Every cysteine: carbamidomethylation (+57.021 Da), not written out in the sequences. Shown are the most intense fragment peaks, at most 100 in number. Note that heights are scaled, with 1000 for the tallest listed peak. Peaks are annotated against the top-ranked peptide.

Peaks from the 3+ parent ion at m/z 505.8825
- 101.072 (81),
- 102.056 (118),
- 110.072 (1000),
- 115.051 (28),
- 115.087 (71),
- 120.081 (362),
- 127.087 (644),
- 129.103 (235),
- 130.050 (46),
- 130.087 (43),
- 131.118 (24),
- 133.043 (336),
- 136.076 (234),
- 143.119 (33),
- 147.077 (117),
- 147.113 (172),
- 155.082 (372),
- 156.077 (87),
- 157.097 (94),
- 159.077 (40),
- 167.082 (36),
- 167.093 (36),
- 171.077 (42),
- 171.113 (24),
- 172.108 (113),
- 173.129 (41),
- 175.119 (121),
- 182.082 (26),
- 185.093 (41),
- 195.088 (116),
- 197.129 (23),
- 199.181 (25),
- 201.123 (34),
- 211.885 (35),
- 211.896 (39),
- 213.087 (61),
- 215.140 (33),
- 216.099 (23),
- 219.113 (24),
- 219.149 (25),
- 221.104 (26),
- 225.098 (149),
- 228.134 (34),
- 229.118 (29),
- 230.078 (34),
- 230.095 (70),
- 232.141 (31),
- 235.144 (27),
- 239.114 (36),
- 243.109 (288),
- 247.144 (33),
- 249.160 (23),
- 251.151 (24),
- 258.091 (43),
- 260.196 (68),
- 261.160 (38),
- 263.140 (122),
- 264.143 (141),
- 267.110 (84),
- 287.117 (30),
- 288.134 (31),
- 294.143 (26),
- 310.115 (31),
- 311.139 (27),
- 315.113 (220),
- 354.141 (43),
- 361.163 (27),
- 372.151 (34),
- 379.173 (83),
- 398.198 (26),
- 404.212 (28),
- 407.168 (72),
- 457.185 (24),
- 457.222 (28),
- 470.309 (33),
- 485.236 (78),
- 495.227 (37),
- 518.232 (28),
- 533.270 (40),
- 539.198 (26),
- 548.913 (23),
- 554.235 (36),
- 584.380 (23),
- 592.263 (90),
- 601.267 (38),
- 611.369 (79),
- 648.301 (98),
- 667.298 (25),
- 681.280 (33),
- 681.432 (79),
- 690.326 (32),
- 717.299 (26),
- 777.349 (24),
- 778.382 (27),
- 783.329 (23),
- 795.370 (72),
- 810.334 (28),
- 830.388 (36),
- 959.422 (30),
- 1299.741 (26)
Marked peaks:
243.109 y2+
372.151 y3+
485.236 y4+
648.301 y5+
795.370 y6+
495.227 y8++
601.267 y10++
681.280 y11++
155.082 b2+
315.113 b3+
225.098 y2-H2O+
354.141 y3-H2O+
592.263 y10-H2O++
127.087 a2+
287.117 a3+
167.093 internal GH-CO
185.093 internal PD-CO
195.088 internal GH
213.087 internal PD
230.095 internal PC-CO
239.114 internal EH-CO
258.091 internal PC
267.110 internal EH
310.115 internal DGH
311.139 internal FY
407.168 internal PDGH
457.185 internal DGHF
554.235 internal PDGHF
717.299 internal PDGHFY
102.056 imm E
110.072 imm H
120.081 imm F
133.043 imm C(cam)
136.076 imm Y
Interpretation: GPCPDGHFYLEHS, 99%
Mods: only the fixed ones | Molecular formula: C67H90N18O21S | Share of listed intensity explained: 61% | Bond coverage: 8 of 12 | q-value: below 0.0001 | From protein: Basement membrane-specific heparan sulfate proteoglycan core protein (HSPG2, P98160) | Species: Homo sapiens | Precursor neutral mass: 1514.626 Da | Termini: one end was not made by the enzyme | Order not shown by the fragments: G1-P2, P4-D5, G6-H7, H12-S13

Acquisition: Source species: Homo sapiens. Sample conditions: material: brain microvessels; extract: tryptic peptides (FASP). The peptides come from proteins digested with trypsin. Measured on Q Exactive HF (HCD).